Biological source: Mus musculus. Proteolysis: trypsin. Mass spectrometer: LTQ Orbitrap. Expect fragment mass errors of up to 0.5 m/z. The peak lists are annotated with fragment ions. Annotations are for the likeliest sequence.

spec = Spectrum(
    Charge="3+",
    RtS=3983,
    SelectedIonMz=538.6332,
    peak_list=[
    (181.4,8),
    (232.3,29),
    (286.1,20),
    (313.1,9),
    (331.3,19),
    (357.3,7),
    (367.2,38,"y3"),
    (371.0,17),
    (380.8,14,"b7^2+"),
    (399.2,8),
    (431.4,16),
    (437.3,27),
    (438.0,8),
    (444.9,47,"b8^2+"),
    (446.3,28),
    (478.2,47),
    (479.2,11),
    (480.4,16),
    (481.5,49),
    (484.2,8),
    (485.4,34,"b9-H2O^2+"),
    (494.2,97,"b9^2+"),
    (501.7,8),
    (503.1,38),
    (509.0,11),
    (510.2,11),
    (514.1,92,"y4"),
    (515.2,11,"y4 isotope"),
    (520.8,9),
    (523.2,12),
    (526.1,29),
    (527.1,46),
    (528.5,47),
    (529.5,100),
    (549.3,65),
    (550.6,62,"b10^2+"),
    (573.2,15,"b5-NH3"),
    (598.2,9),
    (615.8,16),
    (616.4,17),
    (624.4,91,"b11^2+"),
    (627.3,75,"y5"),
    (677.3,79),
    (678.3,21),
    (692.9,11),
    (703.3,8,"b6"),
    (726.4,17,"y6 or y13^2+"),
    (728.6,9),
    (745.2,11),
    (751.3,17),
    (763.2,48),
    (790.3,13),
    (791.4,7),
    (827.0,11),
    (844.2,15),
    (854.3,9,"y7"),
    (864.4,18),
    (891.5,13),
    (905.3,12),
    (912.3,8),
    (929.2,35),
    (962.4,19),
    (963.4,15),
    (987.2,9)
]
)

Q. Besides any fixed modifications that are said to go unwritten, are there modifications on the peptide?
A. Yes. The peptide carries the following: a heavy SILAC label on R1 and a heavy SILAC label on R14.

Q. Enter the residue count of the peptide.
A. The peptide has 14 residues.

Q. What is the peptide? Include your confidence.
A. R[Label:13C(6)]PSENLGQVLFGER[Label:13C(6)]
Confidence in the match: very high